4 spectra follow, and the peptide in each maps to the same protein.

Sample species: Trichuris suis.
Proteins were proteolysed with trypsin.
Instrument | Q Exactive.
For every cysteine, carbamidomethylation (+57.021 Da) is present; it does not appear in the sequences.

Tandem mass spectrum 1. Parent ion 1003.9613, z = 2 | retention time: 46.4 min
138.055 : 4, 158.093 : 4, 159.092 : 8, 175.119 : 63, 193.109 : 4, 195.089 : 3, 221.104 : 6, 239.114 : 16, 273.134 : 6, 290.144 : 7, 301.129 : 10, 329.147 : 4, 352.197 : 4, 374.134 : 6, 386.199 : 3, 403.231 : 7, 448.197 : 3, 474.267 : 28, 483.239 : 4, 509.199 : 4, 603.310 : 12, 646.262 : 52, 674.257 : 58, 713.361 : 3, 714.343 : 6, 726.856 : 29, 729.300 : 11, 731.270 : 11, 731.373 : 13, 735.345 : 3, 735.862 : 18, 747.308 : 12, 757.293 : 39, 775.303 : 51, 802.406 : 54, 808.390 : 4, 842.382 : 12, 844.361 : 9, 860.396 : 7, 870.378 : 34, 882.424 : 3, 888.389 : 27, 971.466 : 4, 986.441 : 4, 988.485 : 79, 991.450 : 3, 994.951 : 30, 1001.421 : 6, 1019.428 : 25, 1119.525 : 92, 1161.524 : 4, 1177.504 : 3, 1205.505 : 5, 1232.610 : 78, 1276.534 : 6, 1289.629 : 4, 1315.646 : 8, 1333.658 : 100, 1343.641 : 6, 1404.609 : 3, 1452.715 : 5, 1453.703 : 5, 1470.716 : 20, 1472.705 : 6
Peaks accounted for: 175.119 y1 +R, 290.144 y2 +D, 403.231 y3 +L, 474.267 y4 +A, 603.310 y5 +E, 731.373 y6 +Q, 802.406 y7 +A, 988.485 y8 +W, 1119.525 y9 +M, 1232.610 y10 +L, 1333.658 y11 +T, 1470.716 y12 +H, 735.862 y12^2, 374.134 b3 +[-17.0265]-QDF, 674.257 b5 +YH, 775.303 b6 +T, 888.389 b7 +L, 1019.428 b8 +M, 1205.505 b9 +W, 1404.609 b11 +AQ, 158.093 y1-17, 386.199 y3-17, 713.361 y6-18, 714.343 y6-17, 971.466 y8-17, 1315.646 y11-18, 1452.715 y12-18, 726.856 y12-18^2, 808.390 y13-18^2, 757.293 b6-18, 870.378 b7-18, 1001.421 b8-18, 646.262 a5, 747.308 a6, 860.396 a7, 994.951 parent-18^2, 221.104 int. HT-18, 239.114 int. HT, 273.134 int. YH-28, 301.129 int. YH, 329.147 int. AQE, 352.197 int. HTL, 448.197 int. FYH, 483.239 int. HTLM, 159.092 W immonium
Proposed peptide: [-17.0265]-QDFYHTLMWAQEALDR
Posterior probability: 99%

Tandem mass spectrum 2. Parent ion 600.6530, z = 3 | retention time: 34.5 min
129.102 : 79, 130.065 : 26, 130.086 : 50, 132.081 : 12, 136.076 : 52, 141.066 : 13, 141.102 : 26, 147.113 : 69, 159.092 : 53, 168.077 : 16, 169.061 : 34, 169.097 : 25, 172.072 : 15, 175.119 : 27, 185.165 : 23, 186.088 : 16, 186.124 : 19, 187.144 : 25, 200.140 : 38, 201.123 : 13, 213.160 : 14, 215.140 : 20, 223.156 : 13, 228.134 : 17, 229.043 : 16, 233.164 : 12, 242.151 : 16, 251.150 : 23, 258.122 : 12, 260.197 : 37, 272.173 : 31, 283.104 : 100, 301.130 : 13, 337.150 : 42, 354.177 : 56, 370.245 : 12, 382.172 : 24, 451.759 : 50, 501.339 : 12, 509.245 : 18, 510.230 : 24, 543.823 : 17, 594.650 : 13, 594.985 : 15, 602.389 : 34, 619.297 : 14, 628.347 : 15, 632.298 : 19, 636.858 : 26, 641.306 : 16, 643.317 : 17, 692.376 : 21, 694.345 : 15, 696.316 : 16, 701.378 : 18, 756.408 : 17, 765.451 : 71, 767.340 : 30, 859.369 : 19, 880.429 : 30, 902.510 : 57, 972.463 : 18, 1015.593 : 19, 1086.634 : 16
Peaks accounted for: 147.113 y1 +K, 260.197 y2 +L, 501.339 y4 +LQ, 602.389 y5 +T, 765.451 y6 +Y, 902.510 y7 +H, 451.759 y7^2, 1015.593 y8 +L, 1086.634 y9 +A, 543.823 y9^2, 636.858 y10^2 +W, 701.378 y11^2 +E, 186.088 b2 +QG, 129.102 y1-18, 130.086 y1-17, 370.245 y3-18, 628.347 y10-17^2, 692.376 y11-18^2, 168.077 b2-18, 169.061 b2-17, 283.104 b3-17, 382.172 b4-17, 510.230 b5-18, 696.316 b6-18, 767.340 b7-18, 880.429 b8-18, 509.245 b9-18^2, 641.306 b11-18^2, 594.650 parent-18^3, 172.072 int. GN, 187.144 int. TL-28, 215.140 int. TL, 223.156 int. LH-28, 242.151 int. LQ, 251.150 int. LH, 258.122 int. WA, 301.130 int. HY, 136.076 Y immonium, 159.092 W immonium, 594.985 parent-18^3 M+1
Proposed peptide: QGNVEWALHYTLQLK
Posterior probability: 99%

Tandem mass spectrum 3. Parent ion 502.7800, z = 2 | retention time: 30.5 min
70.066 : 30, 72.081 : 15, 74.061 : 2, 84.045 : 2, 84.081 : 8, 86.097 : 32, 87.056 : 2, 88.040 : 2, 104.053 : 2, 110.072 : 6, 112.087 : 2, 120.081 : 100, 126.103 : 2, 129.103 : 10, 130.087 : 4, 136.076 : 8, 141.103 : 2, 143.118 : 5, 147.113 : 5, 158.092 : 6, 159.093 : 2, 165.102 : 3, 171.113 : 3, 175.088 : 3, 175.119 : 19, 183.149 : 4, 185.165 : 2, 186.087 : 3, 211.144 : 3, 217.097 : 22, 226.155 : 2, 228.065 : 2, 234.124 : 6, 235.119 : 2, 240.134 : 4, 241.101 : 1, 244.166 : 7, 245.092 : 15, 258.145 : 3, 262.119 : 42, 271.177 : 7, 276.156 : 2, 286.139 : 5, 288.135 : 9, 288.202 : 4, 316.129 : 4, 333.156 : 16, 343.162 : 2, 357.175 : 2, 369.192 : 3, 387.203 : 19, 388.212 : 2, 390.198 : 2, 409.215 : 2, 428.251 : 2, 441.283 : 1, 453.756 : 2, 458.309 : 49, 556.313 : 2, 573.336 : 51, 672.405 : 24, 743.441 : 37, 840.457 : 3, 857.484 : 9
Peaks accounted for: 175.119 y1 +R, 288.202 y2 +I, 458.309 y4 +GI, 573.336 y5 +D, 672.405 y6 +V, 743.441 y7 +A, 857.484 y8 +N, 262.119 b2 +FN, 333.156 b3 +A, 158.092 y1-17, 271.177 y2-17, 441.283 y4-17, 556.313 y5-17, 840.457 y8-17, 245.092 b2-17, 316.129 b3-17, 234.124 a2, 143.118 int. AV-28, 171.113 int. AV, 186.087 int. NA, 286.139 int. AVD, 343.162 int. AVDG, 72.081 V immonium, 86.097 L/I immonium, 87.056 N immonium, 88.040 D immonium, 112.087 R-17 immonium, 120.081 F immonium
Proposed peptide: FNAVDGIIR
Posterior probability: 99%

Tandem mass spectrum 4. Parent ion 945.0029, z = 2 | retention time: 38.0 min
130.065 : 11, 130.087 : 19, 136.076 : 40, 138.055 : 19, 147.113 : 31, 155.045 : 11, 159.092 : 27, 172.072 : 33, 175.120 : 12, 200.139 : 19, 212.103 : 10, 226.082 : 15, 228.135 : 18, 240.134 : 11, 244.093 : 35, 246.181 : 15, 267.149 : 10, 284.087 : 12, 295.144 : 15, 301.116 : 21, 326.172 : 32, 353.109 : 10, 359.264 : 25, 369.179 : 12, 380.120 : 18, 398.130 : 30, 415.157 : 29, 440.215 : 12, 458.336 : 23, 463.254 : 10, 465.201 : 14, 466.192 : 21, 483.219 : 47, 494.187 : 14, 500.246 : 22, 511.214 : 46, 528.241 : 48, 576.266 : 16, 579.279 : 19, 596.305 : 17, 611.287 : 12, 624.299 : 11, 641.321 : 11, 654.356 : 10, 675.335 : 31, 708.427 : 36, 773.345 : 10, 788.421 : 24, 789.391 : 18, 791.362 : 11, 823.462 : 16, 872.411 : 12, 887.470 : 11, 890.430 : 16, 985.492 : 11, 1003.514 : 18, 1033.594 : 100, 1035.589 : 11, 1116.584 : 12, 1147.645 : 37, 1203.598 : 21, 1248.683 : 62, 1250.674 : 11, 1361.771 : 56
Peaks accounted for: 147.113 y1 +K, 246.181 y2 +V, 359.264 y3 +L, 458.336 y4 +V, 708.427 y6 +SY, 823.462 y7 +D, 1033.594 y9 +PL, 1147.645 y10 +N, 1248.683 y11 +T, 1361.771 y12 +I, 172.072 b2 +GN, 301.116 b3 +E, 415.157 b4 +N, 528.241 b5 +I, 641.321 b6 +I, 130.087 y1-17, 155.045 b2-17, 284.087 b3-17, 398.130 b4-17, 511.214 b5-17, 624.299 b6-17, 500.246 a5, 200.139 int. NI-28, 212.103 int. NP, 226.082 int. NE-18, 228.135 int. NI, 244.093 int. NE, 326.172 int. PLD, 440.215 int. NPLD, 463.254 int. SYVL, 465.201 int. DSYV, 576.266 int. PLDSY, 675.335 int. PLDSYV, 136.076 Y immonium
Proposed peptide: GNENIITNPLDSYVLVK
Posterior probability: 99%

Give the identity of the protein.
procollagen-proline 4-dioxygenase (M513_11518, A0A085LRK3).

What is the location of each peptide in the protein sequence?
GNENIITNPLDSYVLVK (78-94), FNAVDGIIR (109-117), QDFYHTLMWAQEALDR (186-201), QGNVEWALHYTLQLK (226-240).

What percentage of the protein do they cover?
They cover 10% of the protein, 57 of its 571 residues.